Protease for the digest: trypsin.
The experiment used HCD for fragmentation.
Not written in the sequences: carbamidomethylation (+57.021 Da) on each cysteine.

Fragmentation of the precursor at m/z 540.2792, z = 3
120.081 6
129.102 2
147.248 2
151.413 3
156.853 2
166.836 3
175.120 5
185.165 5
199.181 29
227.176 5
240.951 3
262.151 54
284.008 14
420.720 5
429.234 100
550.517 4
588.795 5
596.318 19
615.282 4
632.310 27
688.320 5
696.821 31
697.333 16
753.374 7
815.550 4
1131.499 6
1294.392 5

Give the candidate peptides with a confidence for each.
1) LLESGFDPNIRDSR (confidence 0.99)

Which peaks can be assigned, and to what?
429.234 (y7²⁺), 262.151 (y2), 199.181 (a2), 632.310 (y11²⁺), 596.318 (internal PNIRD), 753.374 (y13²⁺), 120.081 (F immonium), 227.176 (b2), 175.120 (y1), 688.320 (y12-NH3²⁺), 588.795 (y10²⁺), 420.720 (y7-NH3²⁺)